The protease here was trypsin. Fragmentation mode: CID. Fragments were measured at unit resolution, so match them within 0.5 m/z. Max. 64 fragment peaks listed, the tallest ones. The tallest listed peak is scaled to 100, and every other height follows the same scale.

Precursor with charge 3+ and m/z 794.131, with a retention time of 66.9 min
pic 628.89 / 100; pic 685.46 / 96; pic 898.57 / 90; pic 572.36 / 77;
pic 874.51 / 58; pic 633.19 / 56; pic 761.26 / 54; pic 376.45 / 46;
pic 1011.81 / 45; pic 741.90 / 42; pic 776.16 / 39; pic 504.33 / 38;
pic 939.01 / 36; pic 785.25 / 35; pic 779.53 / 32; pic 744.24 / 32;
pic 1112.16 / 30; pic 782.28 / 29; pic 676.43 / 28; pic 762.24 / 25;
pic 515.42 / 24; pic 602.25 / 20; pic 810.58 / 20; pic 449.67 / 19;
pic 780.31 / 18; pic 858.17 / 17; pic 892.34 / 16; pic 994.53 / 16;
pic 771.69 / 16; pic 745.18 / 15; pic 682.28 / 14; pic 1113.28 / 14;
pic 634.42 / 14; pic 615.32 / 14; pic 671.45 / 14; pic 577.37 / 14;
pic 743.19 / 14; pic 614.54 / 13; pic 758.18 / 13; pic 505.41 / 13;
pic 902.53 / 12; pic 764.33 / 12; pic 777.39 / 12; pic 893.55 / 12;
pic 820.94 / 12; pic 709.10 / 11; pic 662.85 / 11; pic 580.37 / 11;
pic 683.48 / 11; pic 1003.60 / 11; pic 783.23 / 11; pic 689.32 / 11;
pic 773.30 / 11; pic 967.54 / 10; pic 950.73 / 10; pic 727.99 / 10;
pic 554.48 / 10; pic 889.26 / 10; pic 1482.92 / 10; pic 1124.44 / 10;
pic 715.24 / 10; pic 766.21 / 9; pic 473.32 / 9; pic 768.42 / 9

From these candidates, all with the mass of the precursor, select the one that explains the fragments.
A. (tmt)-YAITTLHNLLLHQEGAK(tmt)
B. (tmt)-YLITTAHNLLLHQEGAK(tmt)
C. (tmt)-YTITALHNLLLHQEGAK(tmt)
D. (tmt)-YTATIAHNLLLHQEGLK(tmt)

(tmt)-YAITTLHNLLLHQEGAK(tmt) (A). How many b and y ions does each candidate match? 25 for A, 23 for B, 23 for C and 5 for D.

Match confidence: high, 99%
Fragment matches: 376.45: y1+, 504.33: y3+, 633.19: y4+, 761.26: y5+, 898.57: y6+, 1011.81: y7+, 902.53: y14++, 602.25: y14+++, 577.37: b3+, 779.53: b5+, 515.42: b7++, 572.36: b8++, 628.89: b9++, 685.46: b10++, 1482.92: b11+, 741.90: b11++, 810.58: b12++, 874.51: b13++, 939.01: b14++, 967.54: b15++, 676.43: y10++ or b10-H2O++, 505.41: y3+ iso1, 762.24: y5+ iso1